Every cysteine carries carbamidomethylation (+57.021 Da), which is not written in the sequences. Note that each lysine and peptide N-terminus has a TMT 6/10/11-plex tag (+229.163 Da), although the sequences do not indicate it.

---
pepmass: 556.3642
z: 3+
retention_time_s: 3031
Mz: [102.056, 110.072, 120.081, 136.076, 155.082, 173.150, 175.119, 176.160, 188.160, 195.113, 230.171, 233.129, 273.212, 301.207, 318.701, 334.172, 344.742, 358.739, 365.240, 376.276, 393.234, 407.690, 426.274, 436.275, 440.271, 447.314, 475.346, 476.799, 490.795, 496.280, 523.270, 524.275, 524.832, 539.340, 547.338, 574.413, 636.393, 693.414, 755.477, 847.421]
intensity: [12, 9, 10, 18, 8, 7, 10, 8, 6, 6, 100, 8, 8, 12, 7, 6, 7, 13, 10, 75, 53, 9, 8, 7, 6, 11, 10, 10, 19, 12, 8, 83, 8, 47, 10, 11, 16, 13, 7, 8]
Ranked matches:
1. KEYTIVVK [99%]
Mods: only the fixed ones | Calculated monoisotopic mass: 1666.0638 Da | Precursor error: +4.2 ppm | Bonds covered: 6 of 7 | Protein match: Titin (Ttn, A2ASS6) | Position in protein: 21564-21571 | Order taken from the database: K1-E2
Peaks accounted for:
230.171: intact tag
376.276: y1+
490.795: b4++
136.076: imm. Y
358.739: b2++
102.056: imm. E
574.413: y3+
547.338: b5++
475.346: y2+
440.271: b3++

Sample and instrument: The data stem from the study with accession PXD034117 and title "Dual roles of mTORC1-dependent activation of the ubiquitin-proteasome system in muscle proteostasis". Sample from Mus musculus. Sample conditions: material: skeletal muscle. The digestion used trypsin. Source instrument: Q Exactive HF.